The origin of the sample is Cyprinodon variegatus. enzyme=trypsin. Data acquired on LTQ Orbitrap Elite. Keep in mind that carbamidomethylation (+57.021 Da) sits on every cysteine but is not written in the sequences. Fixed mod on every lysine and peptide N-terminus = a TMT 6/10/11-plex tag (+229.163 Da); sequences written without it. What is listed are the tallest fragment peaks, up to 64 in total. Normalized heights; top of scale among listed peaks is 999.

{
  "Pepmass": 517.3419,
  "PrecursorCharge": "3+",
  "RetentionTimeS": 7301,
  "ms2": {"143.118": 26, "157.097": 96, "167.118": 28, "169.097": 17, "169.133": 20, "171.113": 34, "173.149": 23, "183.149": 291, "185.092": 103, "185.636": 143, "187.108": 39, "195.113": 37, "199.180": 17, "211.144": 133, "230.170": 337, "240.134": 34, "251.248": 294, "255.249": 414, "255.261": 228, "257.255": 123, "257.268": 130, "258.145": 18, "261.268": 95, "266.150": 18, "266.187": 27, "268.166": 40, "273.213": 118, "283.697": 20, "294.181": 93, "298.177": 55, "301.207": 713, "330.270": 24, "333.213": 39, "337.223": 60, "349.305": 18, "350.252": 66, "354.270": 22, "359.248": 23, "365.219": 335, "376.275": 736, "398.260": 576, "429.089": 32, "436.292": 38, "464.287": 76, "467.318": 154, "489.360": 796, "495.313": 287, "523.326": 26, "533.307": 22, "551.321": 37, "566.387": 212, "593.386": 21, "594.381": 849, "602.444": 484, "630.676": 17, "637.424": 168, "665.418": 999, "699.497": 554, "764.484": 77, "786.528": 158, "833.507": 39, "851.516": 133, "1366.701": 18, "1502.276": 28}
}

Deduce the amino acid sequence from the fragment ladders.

Charge 3+ and m/z 517.3419 put the neutral mass of the precursor at 1549.004 Da.

From the C-terminus, the y series, with water plus one proton (19.018) as its origin:
y1 376.275: +357.257 = K(+229.16)
y2 489.360: +113.085 = L/I
y3 602.444: +113.084 = L/I
y4 699.497: +97.053 = P
y5 786.528: +87.031 = S
Going from the last y ion to the whole peptide (MH+): 763.48 = a gap (residues unknown)

The b series is read from the N-terminus and starts from a proton (1.007):
b1 301.207: +300.200 = A with the terminal +229.16
b2 398.260: +97.053 = P
b3 495.313: +97.053 = P
b4 594.381: +99.068 = V
b5 665.418: +71.037 = A
b6 764.484: +99.066 = V
b7 851.516: +87.032 = S

The match is the peptide APPVAVSPLIK. Its calculated mass is 1549.001 Da. Caveat: nothing in these steps tells L from I.

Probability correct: 99%
Labelled peaks: b5 665.418; b4 594.381; y2 489.360; y1 376.275; b1 301.207; b2 398.260; y4 699.497; y3 602.444; intact tag 230.170; internal PPVA 365.219; internal PL-CO 183.149; b3 495.313; a4 566.387; a5 637.424; y5 786.528; a3 467.318; b7 851.516; internal PL 211.144; a1 273.213; internal SP 185.092; internal SP-CO 157.097; internal PPV 294.181; b6 764.484; internal PPVAV 464.287; y4++ 350.252; internal SPL 298.177; internal PVA 268.166; internal VS 187.108; b7-H2O 833.507; internal PPVAVS 551.321; internal PP 195.113; internal VA 171.113; internal AVS-H2O 240.134; internal PP-CO 167.118; internal VA-CO 143.118; y1-NH3 359.248; internal AVS 258.145; internal VS-H2O 169.097